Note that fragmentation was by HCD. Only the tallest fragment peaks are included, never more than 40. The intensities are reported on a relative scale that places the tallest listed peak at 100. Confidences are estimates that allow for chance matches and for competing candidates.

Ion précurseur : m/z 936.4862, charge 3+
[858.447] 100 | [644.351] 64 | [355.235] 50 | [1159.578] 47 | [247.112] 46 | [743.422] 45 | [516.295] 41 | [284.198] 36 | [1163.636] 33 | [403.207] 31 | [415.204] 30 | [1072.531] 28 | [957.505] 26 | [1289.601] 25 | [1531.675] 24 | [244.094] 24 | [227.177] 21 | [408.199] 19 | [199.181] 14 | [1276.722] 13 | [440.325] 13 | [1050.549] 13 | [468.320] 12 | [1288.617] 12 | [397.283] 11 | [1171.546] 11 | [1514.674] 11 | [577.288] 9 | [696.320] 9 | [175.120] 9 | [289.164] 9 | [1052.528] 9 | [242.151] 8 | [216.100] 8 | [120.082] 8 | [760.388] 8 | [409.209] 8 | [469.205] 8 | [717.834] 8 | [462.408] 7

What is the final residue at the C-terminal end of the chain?
Arginine [R].

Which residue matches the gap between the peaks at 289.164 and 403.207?
Peak-to-peak difference 114.043; matches asparagine (N), residue mass 114.043.

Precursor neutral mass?
2806.437 Da, found by subtracting 1.00728 from the m/z and multiplying the difference by 3.

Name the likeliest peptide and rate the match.
  LIGLAPAGGADNLINEESDVDVQLNNR (prob. 99%)

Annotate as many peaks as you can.
858.447: y(7) | 644.351: y(5) | 355.235: IGLA internal | 1159.578: y(10) | 743.422: y(6) | 516.295: y(4) | 284.198: b(3) | 1163.636: b(13) | 403.207: y(3) | 1072.531: y(9) | 957.505: y(8) | 244.094: NE internal | 227.177: b(2) | 199.181: a(2) | 1276.722: b(14) | 440.325: a(5) | 1050.549: b(12) | 468.320: b(5) | 1288.617: y(11) | 397.283: b(4) | 1514.674: y(13)-NH3 | 175.120: y(1) | 289.164: y(2) | 242.151: QL internal | 216.100: NE-CO internal | 469.205: PAGGAD internal

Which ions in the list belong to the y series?
y1, y2, y3, y4, y5, y6, y7, y8, y9, y10 and y11.

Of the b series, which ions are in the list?
b2, b3, b4, b5, b12, b13 and b14.

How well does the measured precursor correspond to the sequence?
From the calculated m/z, 936.4772, an error of +9.6 ppm follows.

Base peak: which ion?
The ion observed at m/z 858.447 is y(7). It represents the last 7 residues (DVQLNNR), charge 1+.